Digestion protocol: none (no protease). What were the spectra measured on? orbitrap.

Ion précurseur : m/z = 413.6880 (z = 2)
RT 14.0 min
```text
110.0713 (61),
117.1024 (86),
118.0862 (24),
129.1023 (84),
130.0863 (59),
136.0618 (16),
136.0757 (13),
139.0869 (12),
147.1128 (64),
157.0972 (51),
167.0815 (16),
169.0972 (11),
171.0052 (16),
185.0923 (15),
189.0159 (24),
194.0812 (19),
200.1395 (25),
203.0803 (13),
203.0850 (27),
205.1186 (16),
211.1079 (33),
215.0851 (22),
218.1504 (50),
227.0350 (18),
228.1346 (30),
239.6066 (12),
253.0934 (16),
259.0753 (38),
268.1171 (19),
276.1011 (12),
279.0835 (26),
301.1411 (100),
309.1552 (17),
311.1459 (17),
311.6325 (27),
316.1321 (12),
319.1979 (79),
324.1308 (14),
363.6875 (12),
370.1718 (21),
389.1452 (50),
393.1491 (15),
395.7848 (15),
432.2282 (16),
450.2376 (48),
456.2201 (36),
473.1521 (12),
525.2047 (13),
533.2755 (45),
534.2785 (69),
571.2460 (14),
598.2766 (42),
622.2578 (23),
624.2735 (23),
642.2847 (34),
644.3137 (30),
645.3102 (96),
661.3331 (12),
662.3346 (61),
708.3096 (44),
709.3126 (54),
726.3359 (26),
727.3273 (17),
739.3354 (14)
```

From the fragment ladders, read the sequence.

Precursor (2+) at m/z 413.6880: neutral mass 825.361 Da.

y series from the C-terminal end, starting value H2O + H+ (19.018):
y1 118.0862: +99.0684 = V
y2 205.1186: +87.0324 = S
y 456.2201: +251.1015 = possibly H + N (order not shown)
y 571.2460: +115.0259 = D
y 642.2847: +71.0387 = A
y 739.3354: +97.0507 = P
Between the last y ion and the whole peptide (MH+): 87.03 = S

Stepping through the b ions from the N-terminus, beginning from a proton (1.007):
b2 185.0923: +184.0850 = possibly P + S (order not shown)
b 622.2578: +437.1655 = an open gap
Delta mass, final b ion to full peptide (MH+ minus water): 186.10 = possibly S + V (order not shown)

What the steps support is SPAD[gap 251.1015]SV; they leave the rest open.

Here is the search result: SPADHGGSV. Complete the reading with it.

- HGG: calculated 251.102, observed 251.1015
Calculated mass 825.362 Da; observed 825.361 Da.

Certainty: 99%
Peak identities: 110.0713 (H immonium); 118.0862 (y1+); 157.0972 (a2+); 167.0815 (b2-H2O+); 185.0923 (b2+); 205.1186 (y2+); 228.1346 (a3+); 311.6325 (b7++); 370.1718 (y8++); 456.2201 (y5+); 571.2460 (y6+); 622.2578 (b7+); 624.2735 (y7-H2O+); 642.2847 (y7+); 739.3354 (y8+)